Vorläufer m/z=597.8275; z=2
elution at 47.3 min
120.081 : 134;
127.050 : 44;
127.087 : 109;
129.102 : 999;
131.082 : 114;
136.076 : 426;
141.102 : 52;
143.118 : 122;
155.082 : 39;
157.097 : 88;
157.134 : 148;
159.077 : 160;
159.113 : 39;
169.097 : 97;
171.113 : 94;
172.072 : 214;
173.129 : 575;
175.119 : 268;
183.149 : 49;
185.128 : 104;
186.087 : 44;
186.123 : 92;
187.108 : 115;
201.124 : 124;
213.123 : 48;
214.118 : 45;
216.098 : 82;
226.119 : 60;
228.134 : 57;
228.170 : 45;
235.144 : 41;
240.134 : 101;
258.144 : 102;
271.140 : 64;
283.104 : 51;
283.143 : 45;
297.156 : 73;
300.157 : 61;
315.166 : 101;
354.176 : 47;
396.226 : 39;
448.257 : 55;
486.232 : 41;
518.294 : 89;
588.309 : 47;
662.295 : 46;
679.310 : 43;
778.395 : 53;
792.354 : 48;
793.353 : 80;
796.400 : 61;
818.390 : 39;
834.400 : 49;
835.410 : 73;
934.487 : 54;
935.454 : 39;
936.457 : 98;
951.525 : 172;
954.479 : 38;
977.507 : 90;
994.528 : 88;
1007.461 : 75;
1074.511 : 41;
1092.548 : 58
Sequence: TVGTFK(carb)TIER, probability 80% / other, probability 20%
Marked peaks: 173.129 -> a2 | 175.119 -> y1 | 120.081 -> imm(F) | 201.124 -> b2 | 258.144 -> b3 | 240.134 -> b3-H2O | 977.507 -> y8-NH3 | 518.294 -> y4 | 994.528 -> y8 | 778.395 -> b7

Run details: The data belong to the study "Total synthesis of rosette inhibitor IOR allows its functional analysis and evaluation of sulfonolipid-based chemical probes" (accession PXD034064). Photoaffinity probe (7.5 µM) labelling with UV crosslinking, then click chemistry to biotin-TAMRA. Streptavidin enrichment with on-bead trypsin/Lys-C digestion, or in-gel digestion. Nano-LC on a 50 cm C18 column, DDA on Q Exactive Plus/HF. The protease used was trypsin.